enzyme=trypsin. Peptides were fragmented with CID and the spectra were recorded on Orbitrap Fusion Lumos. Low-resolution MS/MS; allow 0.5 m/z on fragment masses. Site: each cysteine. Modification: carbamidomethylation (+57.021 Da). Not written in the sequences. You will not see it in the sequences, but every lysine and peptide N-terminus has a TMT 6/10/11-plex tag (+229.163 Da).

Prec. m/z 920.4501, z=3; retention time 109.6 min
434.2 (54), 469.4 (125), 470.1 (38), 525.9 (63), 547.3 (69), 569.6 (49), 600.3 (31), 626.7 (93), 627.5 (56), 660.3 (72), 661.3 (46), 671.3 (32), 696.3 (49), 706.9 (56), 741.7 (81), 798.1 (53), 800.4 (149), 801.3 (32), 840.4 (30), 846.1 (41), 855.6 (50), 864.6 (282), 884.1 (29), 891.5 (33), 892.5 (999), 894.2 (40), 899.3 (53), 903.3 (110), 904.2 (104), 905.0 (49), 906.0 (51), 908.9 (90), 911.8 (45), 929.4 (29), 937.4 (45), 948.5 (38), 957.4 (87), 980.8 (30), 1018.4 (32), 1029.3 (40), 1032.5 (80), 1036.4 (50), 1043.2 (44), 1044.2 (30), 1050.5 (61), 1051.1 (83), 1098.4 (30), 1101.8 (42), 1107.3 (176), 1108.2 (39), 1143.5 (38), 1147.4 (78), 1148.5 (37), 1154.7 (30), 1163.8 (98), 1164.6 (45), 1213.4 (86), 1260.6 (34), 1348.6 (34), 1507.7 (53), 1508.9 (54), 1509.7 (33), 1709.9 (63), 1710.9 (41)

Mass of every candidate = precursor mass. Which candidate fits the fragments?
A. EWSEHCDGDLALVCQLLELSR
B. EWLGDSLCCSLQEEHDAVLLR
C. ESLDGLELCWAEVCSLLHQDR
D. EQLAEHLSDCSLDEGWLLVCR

The answer is EQLAEHLSDCSLDEGWLLVCR, option D.

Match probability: 0.99
Assignments:
ion	m/z
b13++	864.6
b17++	1107.3
b5	800.4
b6++	469.4
b18++	1163.8
b9++	626.7
b15++	957.4
b19++	1213.4
b11-H2O++ or b11-NH3++	741.7
y8	1032.5
y9	1147.4
y5	660.3
y4	547.3
b7++	525.9
b7	1050.5
b10++	706.9
y12 isotope	1508.9
y3	434.2
y12	1507.7
b6	937.4
y9 isotope	1148.5
y10	1260.6
b4	671.3
b5 isotope	801.3
b3	600.3